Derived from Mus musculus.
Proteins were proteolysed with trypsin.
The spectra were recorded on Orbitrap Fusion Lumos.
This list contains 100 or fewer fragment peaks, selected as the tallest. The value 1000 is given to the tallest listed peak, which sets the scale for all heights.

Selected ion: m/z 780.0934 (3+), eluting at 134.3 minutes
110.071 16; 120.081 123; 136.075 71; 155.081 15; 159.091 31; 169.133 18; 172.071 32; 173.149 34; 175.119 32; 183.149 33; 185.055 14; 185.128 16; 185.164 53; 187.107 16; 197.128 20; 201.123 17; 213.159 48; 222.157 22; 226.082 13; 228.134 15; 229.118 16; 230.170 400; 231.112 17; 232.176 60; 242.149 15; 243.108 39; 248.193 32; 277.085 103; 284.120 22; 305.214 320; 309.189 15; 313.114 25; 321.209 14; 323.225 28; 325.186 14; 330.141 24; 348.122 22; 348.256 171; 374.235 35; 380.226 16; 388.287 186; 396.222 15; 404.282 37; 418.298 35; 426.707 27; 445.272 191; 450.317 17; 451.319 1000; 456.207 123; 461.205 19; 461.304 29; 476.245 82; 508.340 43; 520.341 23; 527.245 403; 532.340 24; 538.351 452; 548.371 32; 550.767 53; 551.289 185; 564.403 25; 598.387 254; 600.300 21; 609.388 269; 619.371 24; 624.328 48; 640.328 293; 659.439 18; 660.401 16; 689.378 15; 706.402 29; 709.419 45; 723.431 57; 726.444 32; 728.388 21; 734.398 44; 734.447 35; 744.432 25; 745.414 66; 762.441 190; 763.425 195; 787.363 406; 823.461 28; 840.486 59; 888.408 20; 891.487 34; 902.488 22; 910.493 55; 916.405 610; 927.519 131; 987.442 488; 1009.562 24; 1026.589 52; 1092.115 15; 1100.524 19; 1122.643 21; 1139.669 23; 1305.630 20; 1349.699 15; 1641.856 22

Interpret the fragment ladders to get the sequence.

For precursor m/z 780.0934 and charge 3+: neutral mass 2337.258 Da.

Series: y; read from: C-terminus; start: water plus a proton (19.018):
y1 451.319: +432.301 = K(+304.21)
y2 598.387: +147.068 = F
y3 726.444: +128.057 = Q
y4 840.486: +114.042 = N
y5 927.519: +87.033 = S
y6 1026.589: +99.070 = V
y7 1139.669: +113.080 = L/I
Gap from the last y ion to MH+: 1198.60 = unidentified residues

The b ions, taken from the N-terminus, build up from a proton (1.007):
b1 456.207: +455.200 = C(+47.98) with the terminal +304.21
b2 527.245: +71.038 = A
b3 640.328: +113.083 = L/I
b4 787.363: +147.035 = M(+15.99)
b5 916.405: +129.042 = E
b6 987.442: +71.037 = A
b7 1100.524: +113.082 = L/I

Between the cleavages of b 1100.524 and y 1139.669, by the precursor mass: 99.08 = V

It matches [TMTpro]-C[Trioxidation]ALM[Oxidation]EALVLVSNQFK[TMTpro], which is 2337.257 Da by calculation. Telling L from I takes more than these masses.

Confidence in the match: 90%
Marked peaks: 120.081 (immonium F), 185.128 (int(AL)), 185.164 (int(LV-CO)), 187.107 (int(VS)), 213.159 (int(LV)), 243.108 (int(NQ)), 277.085 (int(M[Oxidation]E)), 305.214 (tag ion), 330.141 (int(SNQ)), 348.122 (int(M[Oxidation]EA)), 451.319 (y1), 456.207 (b1), 461.205 (int(ALM[Oxidation]E)), 527.245 (b2), 598.387 (y2), 640.328 (b3), 709.419 (y3-NH3), 726.444 (y3), 787.363 (b4), 823.461 (y4-NH3), 840.486 (y4), 888.408 (a5), 910.493 (y5-NH3), 916.405 (b5), 927.519 (y5), 987.442 (b6), 1009.562 (y6-NH3), 1026.589 (y6), 1100.524 (b7), 1122.643 (y7-NH3), 1139.669 (y7)